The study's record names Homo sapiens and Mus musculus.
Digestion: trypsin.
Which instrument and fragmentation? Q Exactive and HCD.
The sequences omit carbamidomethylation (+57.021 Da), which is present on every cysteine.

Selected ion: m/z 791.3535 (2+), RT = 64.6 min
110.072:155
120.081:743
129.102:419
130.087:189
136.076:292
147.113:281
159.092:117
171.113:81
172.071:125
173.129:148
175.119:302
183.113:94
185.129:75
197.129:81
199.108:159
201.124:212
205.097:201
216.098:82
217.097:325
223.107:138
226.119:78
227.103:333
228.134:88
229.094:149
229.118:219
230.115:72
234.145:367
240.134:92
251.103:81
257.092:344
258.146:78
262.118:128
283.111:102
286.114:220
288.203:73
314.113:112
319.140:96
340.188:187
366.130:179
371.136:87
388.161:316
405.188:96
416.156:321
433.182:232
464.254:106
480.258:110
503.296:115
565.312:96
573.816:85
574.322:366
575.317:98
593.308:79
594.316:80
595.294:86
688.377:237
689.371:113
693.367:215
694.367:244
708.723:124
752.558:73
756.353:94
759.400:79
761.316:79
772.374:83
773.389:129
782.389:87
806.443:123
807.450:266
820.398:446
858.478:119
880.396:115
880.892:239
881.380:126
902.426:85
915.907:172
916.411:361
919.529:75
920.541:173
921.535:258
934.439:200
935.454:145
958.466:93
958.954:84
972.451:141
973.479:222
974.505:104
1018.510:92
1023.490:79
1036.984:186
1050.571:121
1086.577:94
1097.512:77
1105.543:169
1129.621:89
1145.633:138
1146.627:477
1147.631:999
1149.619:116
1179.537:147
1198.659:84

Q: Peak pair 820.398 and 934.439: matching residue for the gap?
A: The two peaks differ by 114.041; this matches asparagine (N), residue mass 114.043.

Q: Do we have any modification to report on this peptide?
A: No, none.

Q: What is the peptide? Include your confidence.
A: IDSSNMNPQDFWK
Estimated confidence: 99%
Other possibilities: nothing close

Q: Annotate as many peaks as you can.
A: 120.081: immonium F | 820.398: y(6) | 129.102: y(1)-H2O | 147.113: y(1) | 229.118: b(2) | 201.124: a(2) | 934.439: y(7) | 130.087: y(1)-NH3 | 1179.537: y(9) | 159.092: immonium W | 480.258: y(3) | 595.294: y(4)